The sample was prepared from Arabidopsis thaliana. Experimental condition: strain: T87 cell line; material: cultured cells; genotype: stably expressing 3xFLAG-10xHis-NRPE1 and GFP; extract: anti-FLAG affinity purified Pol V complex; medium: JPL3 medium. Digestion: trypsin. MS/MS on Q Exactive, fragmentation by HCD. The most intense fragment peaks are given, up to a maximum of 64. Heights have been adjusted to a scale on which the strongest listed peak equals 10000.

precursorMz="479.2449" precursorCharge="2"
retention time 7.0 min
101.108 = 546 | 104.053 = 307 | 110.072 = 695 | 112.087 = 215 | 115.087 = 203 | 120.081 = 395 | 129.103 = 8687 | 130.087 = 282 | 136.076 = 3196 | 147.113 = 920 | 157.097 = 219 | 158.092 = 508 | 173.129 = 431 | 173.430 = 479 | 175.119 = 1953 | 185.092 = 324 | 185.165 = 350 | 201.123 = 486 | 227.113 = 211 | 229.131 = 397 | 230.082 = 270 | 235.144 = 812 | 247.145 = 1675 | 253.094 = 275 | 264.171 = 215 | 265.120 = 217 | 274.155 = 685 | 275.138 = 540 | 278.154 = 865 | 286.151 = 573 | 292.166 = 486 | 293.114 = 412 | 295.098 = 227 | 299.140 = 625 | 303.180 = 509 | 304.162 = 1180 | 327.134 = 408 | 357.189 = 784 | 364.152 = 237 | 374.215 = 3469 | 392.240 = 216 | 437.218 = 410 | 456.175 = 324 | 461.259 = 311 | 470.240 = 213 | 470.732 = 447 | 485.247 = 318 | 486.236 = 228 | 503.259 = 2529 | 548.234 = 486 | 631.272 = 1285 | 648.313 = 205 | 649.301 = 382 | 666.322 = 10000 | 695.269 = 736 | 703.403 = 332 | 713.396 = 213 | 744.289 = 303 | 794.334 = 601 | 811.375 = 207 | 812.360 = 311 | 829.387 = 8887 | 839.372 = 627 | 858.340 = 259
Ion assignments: [(175.119, "y1 +R"), (303.180, "y3 +GA"), (374.215, "y4 +A"), (503.259, "y5 +E"), (666.322, "y6 +Y"), (829.387, "y7 +Y"), (292.166, "b2 +KY"), (158.092, "y1-NH3"), (229.131, "y2-NH3"), (286.151, "y3-NH3"), (357.189, "y4-NH3"), (485.247, "y5-H2O"), (486.236, "y5-NH3"), (648.313, "y6-H2O"), (649.301, "y6-NH3"), (811.375, "y7-H2O"), (812.360, "y7-NH3"), (274.155, "b2-H2O"), (275.138, "b2-NH3"), (437.218, "b3-H2O"), (101.108, "a1"), (264.171, "a2"), (470.240, "precursor-H2O(2+)"), (470.732, "precursor-NH3(2+)"), (265.120, "internal-YE-CO"), (293.114, "internal-YE"), (299.140, "internal-YY-CO"), (327.134, "internal-YY"), (364.152, "internal-YEA"), (456.175, "internal-YYE"), (112.087, "imm R-NH3"), (136.076, "imm Y")]
Peptide matches:
1. KYYEAGAR [0.99]
Modifications: none | Precursor mass error: +3.8 ppm | Observed mass: 956.475 Da